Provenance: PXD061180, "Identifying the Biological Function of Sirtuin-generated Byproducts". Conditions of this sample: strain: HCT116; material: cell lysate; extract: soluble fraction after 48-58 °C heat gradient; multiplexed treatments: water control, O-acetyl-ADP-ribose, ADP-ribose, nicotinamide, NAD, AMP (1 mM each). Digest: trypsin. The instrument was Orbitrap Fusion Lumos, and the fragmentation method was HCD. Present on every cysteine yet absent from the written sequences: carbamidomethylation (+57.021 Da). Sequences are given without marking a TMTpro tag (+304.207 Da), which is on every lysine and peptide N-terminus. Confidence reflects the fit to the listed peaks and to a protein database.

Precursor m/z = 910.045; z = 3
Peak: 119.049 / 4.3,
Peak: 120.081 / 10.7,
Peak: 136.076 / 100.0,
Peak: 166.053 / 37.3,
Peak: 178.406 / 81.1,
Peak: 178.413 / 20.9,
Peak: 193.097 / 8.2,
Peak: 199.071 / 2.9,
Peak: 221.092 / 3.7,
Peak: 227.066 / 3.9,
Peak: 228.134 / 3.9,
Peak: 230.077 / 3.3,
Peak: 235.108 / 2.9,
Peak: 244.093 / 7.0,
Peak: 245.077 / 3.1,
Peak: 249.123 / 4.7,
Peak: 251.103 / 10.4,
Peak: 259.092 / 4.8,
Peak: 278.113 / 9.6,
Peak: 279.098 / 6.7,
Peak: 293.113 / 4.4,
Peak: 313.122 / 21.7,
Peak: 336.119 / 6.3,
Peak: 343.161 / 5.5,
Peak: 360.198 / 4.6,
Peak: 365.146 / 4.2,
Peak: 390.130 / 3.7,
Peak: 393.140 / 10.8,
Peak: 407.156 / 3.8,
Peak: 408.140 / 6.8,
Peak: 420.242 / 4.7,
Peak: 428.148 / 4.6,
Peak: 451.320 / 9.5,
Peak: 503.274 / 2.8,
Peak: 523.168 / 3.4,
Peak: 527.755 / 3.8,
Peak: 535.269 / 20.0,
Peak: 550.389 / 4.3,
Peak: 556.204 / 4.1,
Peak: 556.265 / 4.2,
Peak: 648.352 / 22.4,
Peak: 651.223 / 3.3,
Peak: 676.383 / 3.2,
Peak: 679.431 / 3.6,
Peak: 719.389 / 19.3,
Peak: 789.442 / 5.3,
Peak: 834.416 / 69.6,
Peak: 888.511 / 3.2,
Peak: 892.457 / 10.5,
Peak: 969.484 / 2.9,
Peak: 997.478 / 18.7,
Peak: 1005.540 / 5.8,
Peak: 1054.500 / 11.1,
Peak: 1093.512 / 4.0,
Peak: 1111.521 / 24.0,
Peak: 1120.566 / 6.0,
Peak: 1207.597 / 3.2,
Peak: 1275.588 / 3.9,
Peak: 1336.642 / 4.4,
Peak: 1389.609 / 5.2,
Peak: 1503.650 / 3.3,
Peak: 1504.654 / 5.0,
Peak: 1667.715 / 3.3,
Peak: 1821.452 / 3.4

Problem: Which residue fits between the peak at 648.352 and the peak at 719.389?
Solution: The step is 71.037; alanine (A) has residue mass 71.037 and matches it.

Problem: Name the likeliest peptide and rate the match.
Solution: DDLADYGGYDGGYVQDYEDFM[+15.9949]
Posterior probability: 99%

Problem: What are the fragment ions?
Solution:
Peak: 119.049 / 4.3 none,
Peak: 120.081 / 10.7 imm F,
Peak: 136.076 / 100.0 imm Y,
Peak: 166.053 / 37.3 y1,
Peak: 178.406 / 81.1 none,
Peak: 178.413 / 20.9 none,
Peak: 193.097 / 8.2 YG-CO internal,
Peak: 199.071 / 2.9 none,
Peak: 221.092 / 3.7 YG internal,
Peak: 227.066 / 3.9 ED-H2O internal,
Peak: 228.134 / 3.9 VQ internal,
Peak: 230.077 / 3.3 DGG internal,
Peak: 235.108 / 2.9 none,
Peak: 244.093 / 7.0 QD internal,
Peak: 245.077 / 3.1 ED internal,
Peak: 249.123 / 4.7 y2-CH4SO,
Peak: 251.103 / 10.4 DY-CO internal,
Peak: 259.092 / 4.8 none,
Peak: 278.113 / 9.6 YGG internal,
Peak: 279.098 / 6.7 DY internal,
Peak: 293.113 / 4.4 YE internal,
Peak: 313.122 / 21.7 y2,
Peak: 336.119 / 6.3 DYG internal,
Peak: 343.161 / 5.5 VQD internal,
Peak: 360.198 / 4.6 none,
Peak: 365.146 / 4.2 none,
Peak: 390.130 / 3.7 DYE-H2O internal,
Peak: 393.140 / 10.8 DYGG internal,
Peak: 407.156 / 3.8 QDY internal,
Peak: 408.140 / 6.8 DYE internal,
Peak: 420.242 / 4.7 b1,
Peak: 428.148 / 4.6 y3,
Peak: 451.320 / 9.5 none,
Peak: 503.274 / 2.8 none,
Peak: 523.168 / 3.4 DYED internal,
Peak: 527.755 / 3.8 none,
Peak: 535.269 / 20.0 b2,
Peak: 550.389 / 4.3 none,
Peak: 556.204 / 4.1 none,
Peak: 556.265 / 4.2 none,
Peak: 648.352 / 22.4 b3,
Peak: 651.223 / 3.3 none,
Peak: 676.383 / 3.2 none,
Peak: 679.431 / 3.6 none,
Peak: 719.389 / 19.3 b4,
Peak: 789.442 / 5.3 none,
Peak: 834.416 / 69.6 b5,
Peak: 888.511 / 3.2 none,
Peak: 892.457 / 10.5 none,
Peak: 969.484 / 2.9 a6,
Peak: 997.478 / 18.7 b6,
Peak: 1005.540 / 5.8 none,
Peak: 1054.500 / 11.1 b7,
Peak: 1093.512 / 4.0 b8-H2O,
Peak: 1111.521 / 24.0 b8,
Peak: 1120.566 / 6.0 none,
Peak: 1207.597 / 3.2 none,
Peak: 1275.588 / 3.9 none,
Peak: 1336.642 / 4.4 none,
Peak: 1389.609 / 5.2 b10,
Peak: 1503.650 / 3.3 b12,
Peak: 1504.654 / 5.0 b12 isotope,
Peak: 1667.715 / 3.3 none,
Peak: 1821.452 / 3.4 none